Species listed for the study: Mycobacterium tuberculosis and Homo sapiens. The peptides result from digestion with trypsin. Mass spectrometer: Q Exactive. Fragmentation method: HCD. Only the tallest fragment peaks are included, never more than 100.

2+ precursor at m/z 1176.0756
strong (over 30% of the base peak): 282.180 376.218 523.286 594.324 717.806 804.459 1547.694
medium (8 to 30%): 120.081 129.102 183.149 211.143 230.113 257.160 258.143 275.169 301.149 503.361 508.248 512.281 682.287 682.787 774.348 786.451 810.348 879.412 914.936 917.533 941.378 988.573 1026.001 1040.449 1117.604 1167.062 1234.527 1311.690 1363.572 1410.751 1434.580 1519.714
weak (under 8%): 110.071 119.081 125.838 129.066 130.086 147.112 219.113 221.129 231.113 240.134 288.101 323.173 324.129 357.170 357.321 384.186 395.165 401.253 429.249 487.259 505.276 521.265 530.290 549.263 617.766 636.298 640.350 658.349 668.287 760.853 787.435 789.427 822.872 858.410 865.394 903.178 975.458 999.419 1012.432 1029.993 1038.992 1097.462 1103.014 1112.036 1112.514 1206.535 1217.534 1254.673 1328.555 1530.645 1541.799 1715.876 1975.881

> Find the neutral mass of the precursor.
Result 2350.137 Da; calc: (m/z − 1.00728) × 2.

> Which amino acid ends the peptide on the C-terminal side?
Lysine, written K.

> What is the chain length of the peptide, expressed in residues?
It has 21 residues.

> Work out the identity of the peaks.
m/z 110.071: immonium H
m/z 120.081: immonium F
m/z 129.102: y1-H2O
m/z 130.086: y1-NH3
m/z 147.112: y1
m/z 183.149: int. LP-CO
m/z 211.143: int. LP
m/z 219.113: int. AF
m/z 230.113: int. TQ
m/z 231.113: int. MV
m/z 257.160: y2-H2O
m/z 258.143: y2-NH3
m/z 275.169: y2
m/z 282.180: int. ALP
m/z 301.149: b3
m/z 324.129: int. GHE
m/z 376.218: y3
m/z 384.186: b4-H2O
m/z 395.165: int. GHEA
m/z 429.249: int. PLAF
m/z 505.276: y4-H2O
m/z 521.265: a5
m/z 523.286: y4
m/z 530.290: int. PLAFT
m/z 549.263: b5
m/z 594.324: y5
m/z 617.766: b11^2
m/z 636.298: b6
m/z 658.349: int. PLAFTQ
m/z 682.287: b12^2
m/z 682.787: b12^2 iso1
m/z 717.806: b13^2
m/z 774.348: b14^2
m/z 786.451: y7-H2O
m/z 787.435: y7-NH3
m/z 804.459: y7
m/z 810.348: b7
m/z 822.872: b15^2
m/z 879.412: b16^2
m/z 914.936: b17^2
m/z 917.533: y8
m/z 941.378: b8
m/z 988.573: y9
m/z 1026.001: y18^2
m/z 1029.993: b19-H2O^2
m/z 1038.992: b19^2
m/z 1040.449: b9
m/z 1097.462: b10
m/z 1103.014: b20^2
m/z 1112.036: y20^2
m/z 1117.604: y10
m/z 1167.062: precursor-H2O^2
m/z 1206.535: a11
m/z 1234.527: b11
m/z 1254.673: y11
m/z 1311.690: y12
m/z 1363.572: b12
m/z 1410.751: y13
m/z 1434.580: b13
m/z 1530.645: b14-NH3
m/z 1541.799: y14
m/z 1547.694: b14
m/z 1715.876: y15

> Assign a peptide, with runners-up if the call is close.
KGDTFSC(pam)MVGHEALPLAFTQK (90%)

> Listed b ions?
b3, b5, b6, b7, b8, b9, b10, b11, b12, b13, b14, b15, b16, b17, b19 and b20.

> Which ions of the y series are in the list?
y1, y2, y3, y4, y5, y7, y8, y9, y10, y11, y12, y13, y14, y15, y18 and y20.

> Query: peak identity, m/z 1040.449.
The ion b9 gives the peak at m/z 1040.449; it corresponds to the first 9 residues (KGDTFSCMV), charge 1+.